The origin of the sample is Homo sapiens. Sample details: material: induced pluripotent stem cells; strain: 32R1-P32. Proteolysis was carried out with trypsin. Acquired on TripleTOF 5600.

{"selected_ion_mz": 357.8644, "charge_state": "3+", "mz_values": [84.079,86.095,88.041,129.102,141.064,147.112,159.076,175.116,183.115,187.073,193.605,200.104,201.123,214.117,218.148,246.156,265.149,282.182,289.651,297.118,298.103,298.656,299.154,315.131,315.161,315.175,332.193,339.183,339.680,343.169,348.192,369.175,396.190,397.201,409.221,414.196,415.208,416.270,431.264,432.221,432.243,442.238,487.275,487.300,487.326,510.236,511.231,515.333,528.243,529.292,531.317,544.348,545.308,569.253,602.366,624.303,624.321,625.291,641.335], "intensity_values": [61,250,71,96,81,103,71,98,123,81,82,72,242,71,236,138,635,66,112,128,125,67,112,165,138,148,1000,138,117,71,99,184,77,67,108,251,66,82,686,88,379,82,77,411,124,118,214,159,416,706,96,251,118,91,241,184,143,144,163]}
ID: QADVNLVNAK (confidence 99%)
Mods: none
Calculated mass: 1070.5720 Da
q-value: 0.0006
Source protein: D-3-phosphoglycerate dehydrogenase (PHGDH, O43175)
Protein positions: 385-394
Organism: Homo sapiens
Precursor neutral mass: 1070.571 Da
Peak labels:
86.095: Imm-L/I
88.041: Imm-D
129.102: y1-H2O
147.112: y1
159.076: int. AD-CO
187.073: int. AD
200.104: b2
201.123: y2-NH3
218.148: y2
297.118: b3-H2O
298.103: b3-NH3
315.131: b3
315.161: y3-NH3
332.193: y3
396.190: b4-H2O
414.196: b4
431.264: y4
510.236: b5-H2O
528.243: b5
544.348: y5
624.303: b6-NH3
641.335: b6